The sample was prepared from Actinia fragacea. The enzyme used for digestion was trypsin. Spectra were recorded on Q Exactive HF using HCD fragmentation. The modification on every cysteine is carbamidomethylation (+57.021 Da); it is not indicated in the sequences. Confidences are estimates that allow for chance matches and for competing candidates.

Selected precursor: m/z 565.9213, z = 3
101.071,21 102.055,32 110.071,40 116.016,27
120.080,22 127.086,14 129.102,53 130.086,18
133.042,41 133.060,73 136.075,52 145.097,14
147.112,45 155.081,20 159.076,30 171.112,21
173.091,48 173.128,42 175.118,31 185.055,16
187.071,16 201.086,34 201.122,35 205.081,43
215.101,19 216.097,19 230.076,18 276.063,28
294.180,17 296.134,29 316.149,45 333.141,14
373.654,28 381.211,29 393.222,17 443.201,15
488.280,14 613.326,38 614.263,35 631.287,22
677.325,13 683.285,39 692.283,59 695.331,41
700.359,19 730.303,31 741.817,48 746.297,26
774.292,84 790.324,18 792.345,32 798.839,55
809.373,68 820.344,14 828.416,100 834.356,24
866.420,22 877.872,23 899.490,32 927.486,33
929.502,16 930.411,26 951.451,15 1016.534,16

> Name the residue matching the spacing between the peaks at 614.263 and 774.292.
A gap of 160.029 fits cysteine (C) with carbamidomethylation, residue mass 160.031.

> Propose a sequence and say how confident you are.
TGHFGGGCINEGQSFK, very high, 99%

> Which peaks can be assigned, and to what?
101.071 = imm(Q), 102.055 = imm(E), 110.071 = imm(H), 120.080 = imm(F), 129.102 = y1-H2O, 130.086 = y1-NH3, 133.042 = imm(C(cam)), 147.112 = y1, 159.076 = b2, 294.180 = y2, 296.134 = b3, 381.211 = y3, 443.201 = b4, 614.263 = b7, 677.325 = y6-H2O, 695.331 = y6, 746.297 = a8, 774.292 = b8, 792.345 = y7-NH3, 809.373 = y7

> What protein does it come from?
protein-ribulosamine 3-kinase (LOC116288769, A0A6P8H884, Actinia tenebrosa), residues 26 to 41.

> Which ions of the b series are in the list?
b2, b3, b4, b7 and b8.

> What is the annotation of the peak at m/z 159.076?
The peak at m/z 159.076 is the ion b2, which here means the first 2 residues (TG), charge 1+.

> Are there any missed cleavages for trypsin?
Zero.